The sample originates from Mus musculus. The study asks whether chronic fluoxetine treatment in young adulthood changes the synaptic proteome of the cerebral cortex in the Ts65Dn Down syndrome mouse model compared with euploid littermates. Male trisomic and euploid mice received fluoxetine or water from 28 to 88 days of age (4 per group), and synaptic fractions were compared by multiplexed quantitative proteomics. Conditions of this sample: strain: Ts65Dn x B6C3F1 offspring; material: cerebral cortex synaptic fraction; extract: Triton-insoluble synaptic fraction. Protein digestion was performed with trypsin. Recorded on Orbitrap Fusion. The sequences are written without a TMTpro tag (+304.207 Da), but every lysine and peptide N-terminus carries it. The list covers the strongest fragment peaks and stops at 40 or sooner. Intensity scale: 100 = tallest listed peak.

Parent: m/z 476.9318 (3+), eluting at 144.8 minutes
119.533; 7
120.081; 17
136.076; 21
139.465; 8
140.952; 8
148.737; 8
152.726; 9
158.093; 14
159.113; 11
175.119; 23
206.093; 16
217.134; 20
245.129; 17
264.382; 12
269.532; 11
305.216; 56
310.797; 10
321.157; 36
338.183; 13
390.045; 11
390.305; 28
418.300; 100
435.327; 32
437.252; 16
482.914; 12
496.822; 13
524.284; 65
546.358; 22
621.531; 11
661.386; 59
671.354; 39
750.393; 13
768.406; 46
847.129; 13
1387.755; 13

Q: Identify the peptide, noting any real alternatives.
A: LQDPFSVYR - 99%

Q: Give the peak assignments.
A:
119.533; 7 n/a
120.081; 17 immonium F
136.076; 21 immonium Y
139.465; 8 n/a
140.952; 8 n/a
148.737; 8 n/a
152.726; 9 n/a
158.093; 14 y1-NH3
159.113; 11 n/a
175.119; 23 y1
206.093; 16 n/a
217.134; 20 PF-CO internal
245.129; 17 PF internal
264.382; 12 n/a
269.532; 11 n/a
305.216; 56 intact tag
310.797; 10 n/a
321.157; 36 y2-NH3
338.183; 13 y2
390.045; 11 n/a
390.305; 28 a1
418.300; 100 b1
435.327; 32 n/a
437.252; 16 y3
482.914; 12 n/a
496.822; 13 n/a
524.284; 65 y4
546.358; 22 b2
621.531; 11 n/a
661.386; 59 b3
671.354; 39 y5
750.393; 13 y6-H2O
768.406; 46 y6
847.129; 13 n/a
1387.755; 13 n/a

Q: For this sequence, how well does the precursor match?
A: The deviation from the calculated m/z of 476.9317 is +0.2 ppm.

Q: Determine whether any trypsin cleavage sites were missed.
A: There are none.

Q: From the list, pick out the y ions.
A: y1, y2, y3, y4, y5 and y6.

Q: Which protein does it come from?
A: Succinate dehydrogenase [ubiquinone] iron-sulfur subunit, mitochondrial (Sdhb, Q9CQA3), residues 236 to 244.